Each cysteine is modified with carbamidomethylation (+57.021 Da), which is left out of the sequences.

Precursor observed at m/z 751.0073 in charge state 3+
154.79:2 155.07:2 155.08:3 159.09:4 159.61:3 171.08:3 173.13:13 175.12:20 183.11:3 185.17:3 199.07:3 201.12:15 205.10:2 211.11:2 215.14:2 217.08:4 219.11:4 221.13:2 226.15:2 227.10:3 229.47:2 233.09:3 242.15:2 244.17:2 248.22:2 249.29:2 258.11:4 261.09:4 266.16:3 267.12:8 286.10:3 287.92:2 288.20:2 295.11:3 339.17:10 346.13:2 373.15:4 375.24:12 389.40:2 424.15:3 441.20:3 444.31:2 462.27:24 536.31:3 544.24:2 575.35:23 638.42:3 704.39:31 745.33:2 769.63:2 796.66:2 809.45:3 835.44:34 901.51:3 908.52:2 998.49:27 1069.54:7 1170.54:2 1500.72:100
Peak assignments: a2 = 173.13; y1 = 175.12; b2-H2O = 183.11; DT-H2O internal = 199.07; b2 = 201.12; TM-CO internal = 205.10; DT internal = 217.08; TM internal = 233.09; ME internal = 261.09; y2 = 288.20; y3 = 375.24; YME internal = 424.15; y4 = 462.27; b5-H2O = 544.24; y5 = 575.35; y6 = 704.39; parent-NH3 3+ = 745.33; y7 = 835.44; y8 = 998.49; y9 = 1069.54
Peptide: VTMTEDTSTDTAYMELSSLR (99%)
Precursor mass error: -1.4 ppm
Share of listed intensity explained: 53%
Bond coverage: 10 of 19
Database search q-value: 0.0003
Organism: Homo sapiens
Observed mass: 2250.000 Da

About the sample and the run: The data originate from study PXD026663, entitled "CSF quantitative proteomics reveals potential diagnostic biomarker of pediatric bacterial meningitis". In terms of species, the sample is from Homo sapiens. Recorded for this sample: material: cerebrospinal fluid. enzyme=trypsin. MS used: Q Exactive. Multiply charged fragments may be listed at their singly charged m/z, since the data were charge-deconvoluted.